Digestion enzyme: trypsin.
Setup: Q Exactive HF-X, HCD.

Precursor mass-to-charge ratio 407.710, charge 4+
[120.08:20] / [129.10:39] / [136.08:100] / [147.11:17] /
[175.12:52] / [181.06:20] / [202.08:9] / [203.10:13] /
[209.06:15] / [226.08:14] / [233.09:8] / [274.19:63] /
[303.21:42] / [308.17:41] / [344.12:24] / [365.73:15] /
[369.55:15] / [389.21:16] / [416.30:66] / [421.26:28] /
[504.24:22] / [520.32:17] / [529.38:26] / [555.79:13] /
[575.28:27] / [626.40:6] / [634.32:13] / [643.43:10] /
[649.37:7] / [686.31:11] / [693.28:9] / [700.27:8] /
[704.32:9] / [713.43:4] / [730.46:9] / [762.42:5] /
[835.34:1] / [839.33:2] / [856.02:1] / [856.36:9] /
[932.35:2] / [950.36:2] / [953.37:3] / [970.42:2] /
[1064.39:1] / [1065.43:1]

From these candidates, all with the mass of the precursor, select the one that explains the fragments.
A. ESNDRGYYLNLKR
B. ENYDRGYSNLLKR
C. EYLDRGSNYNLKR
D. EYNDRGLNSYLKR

B; ENYDRGYSNLLKR.

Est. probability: 0.99
Interpreted peaks: 175.12 y1, 303.21 y2, 416.30 y3, 529.38 y4, 643.43 y5, 730.46 y6, 365.73 y6++, 369.55 y9+++, 626.40 y5-NH3, 713.43 y6-NH3, 226.08 b2-H2O, 202.08 int(SN), 136.08 imm(Y)
Looks chimeric with: GHLLVEADDVR, charge 3, m/z 408.55; its peaks: 274.19 y2, 308.17 b3, 389.21 y3, 421.26 b4, 504.24 y4, 520.32 b5, 575.28 y5, 649.37 b6, 704.32 y6